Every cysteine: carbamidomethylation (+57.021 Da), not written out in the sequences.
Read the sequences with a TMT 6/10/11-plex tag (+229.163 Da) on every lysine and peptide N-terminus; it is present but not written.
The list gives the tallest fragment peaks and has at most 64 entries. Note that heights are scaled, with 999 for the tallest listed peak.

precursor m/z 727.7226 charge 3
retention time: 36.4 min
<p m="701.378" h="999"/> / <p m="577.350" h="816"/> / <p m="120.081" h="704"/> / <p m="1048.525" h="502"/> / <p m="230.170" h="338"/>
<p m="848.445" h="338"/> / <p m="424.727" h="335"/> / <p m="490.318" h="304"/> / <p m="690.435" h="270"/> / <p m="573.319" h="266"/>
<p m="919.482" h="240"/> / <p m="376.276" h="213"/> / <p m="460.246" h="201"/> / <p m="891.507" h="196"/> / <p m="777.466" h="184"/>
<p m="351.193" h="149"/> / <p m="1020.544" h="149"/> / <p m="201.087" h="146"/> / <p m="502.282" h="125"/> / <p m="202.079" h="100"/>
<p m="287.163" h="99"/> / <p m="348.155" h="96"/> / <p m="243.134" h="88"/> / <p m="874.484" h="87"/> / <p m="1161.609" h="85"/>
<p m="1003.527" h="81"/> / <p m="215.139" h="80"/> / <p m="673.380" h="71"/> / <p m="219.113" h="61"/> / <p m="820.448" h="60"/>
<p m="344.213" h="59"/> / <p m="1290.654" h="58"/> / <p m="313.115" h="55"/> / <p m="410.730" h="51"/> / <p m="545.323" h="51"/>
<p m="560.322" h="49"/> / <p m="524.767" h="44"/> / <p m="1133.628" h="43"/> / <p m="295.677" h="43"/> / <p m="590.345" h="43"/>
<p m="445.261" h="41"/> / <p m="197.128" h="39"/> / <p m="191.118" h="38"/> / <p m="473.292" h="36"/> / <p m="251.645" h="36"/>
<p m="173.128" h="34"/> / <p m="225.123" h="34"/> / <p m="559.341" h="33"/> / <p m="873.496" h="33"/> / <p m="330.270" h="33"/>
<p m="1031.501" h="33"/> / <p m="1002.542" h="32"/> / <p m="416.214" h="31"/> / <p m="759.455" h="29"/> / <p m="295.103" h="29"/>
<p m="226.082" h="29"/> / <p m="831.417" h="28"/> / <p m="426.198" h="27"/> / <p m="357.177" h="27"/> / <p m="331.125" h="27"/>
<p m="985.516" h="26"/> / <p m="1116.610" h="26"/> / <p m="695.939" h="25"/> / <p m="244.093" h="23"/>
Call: NTGAQFAELENSLSNK, probability 99%
PTMs: only the fixed ones | Error: -0.9 ppm | Backbone bonds with an ion: 15 of 15 | Precursor neutral mass: 2180.146 Da
Fragment matches:
<p m="701.378" h="999"/> b5 / <p m="577.350" h="816"/> y3 / <p m="120.081" h="704"/> immonium F / <p m="1048.525" h="502"/> b8 / <p m="230.170" h="338"/> tag ion
<p m="848.445" h="338"/> b6 / <p m="424.727" h="335"/> none / <p m="490.318" h="304"/> y2 / <p m="690.435" h="270"/> y4 / <p m="573.319" h="266"/> b4
<p m="919.482" h="240"/> b7 / <p m="376.276" h="213"/> y1 / <p m="460.246" h="201"/> none / <p m="891.507" h="196"/> y6 / <p m="777.466" h="184"/> y5
<p m="351.193" h="149"/> none / <p m="1020.544" h="149"/> y7 / <p m="201.087" h="146"/> internal AE / <p m="502.282" h="125"/> b3 / <p m="202.079" h="100"/> none
<p m="287.163" h="99"/> none / <p m="348.155" h="96"/> internal FAE / <p m="243.134" h="88"/> internal EL / <p m="874.484" h="87"/> y6-NH3 / <p m="1161.609" h="85"/> b9
<p m="1003.527" h="81"/> y7-NH3 / <p m="215.139" h="80"/> internal EL-CO / <p m="673.380" h="71"/> a5 / <p m="219.113" h="61"/> internal FA / <p m="820.448" h="60"/> a6
<p m="344.213" h="59"/> b1 / <p m="1290.654" h="58"/> b10 / <p m="313.115" h="55"/> internal ENS-H2O / <p m="410.730" h="51"/> none / <p m="545.323" h="51"/> a4
<p m="560.322" h="49"/> y3-NH3 / <p m="524.767" h="44"/> none / <p m="1133.628" h="43"/> y8 / <p m="295.677" h="43"/> none / <p m="590.345" h="43"/> none
<p m="445.261" h="41"/> b2 / <p m="197.128" h="39"/> none / <p m="191.118" h="38"/> internal FA-CO / <p m="473.292" h="36"/> y2-NH3 / <p m="251.645" h="36"/> none
<p m="173.128" h="34"/> none / <p m="225.123" h="34"/> internal EL-H2O / <p m="559.341" h="33"/> y3-H2O / <p m="873.496" h="33"/> y6-H2O / <p m="330.270" h="33"/> none
<p m="1031.501" h="33"/> b8-NH3 / <p m="1002.542" h="32"/> y7-H2O / <p m="416.214" h="31"/> none / <p m="759.455" h="29"/> y5-H2O / <p m="295.103" h="29"/> none
<p m="226.082" h="29"/> internal EN-H2O / <p m="831.417" h="28"/> b6-NH3 / <p m="426.198" h="27"/> none / <p m="357.177" h="27"/> internal LEN / <p m="331.125" h="27"/> internal ENS
<p m="985.516" h="26"/> none / <p m="1116.610" h="26"/> y8-NH3 / <p m="695.939" h="25"/> none / <p m="244.093" h="23"/> internal EN

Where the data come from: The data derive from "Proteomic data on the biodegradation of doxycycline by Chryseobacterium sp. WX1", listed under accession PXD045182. Organism of origin: Chryseobacterium sp. P567. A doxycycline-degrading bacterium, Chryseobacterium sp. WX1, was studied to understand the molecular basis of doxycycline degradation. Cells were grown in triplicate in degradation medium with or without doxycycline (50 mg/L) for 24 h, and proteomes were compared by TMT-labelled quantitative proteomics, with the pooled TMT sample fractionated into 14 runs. Sample details: strain: WX1; material: cells; time: 24 h; medium: doxycycline degradation medium. Proteins were subjected to digestion with trypsin. Instrument = Orbitrap Exploris 480; fragmentation = HCD.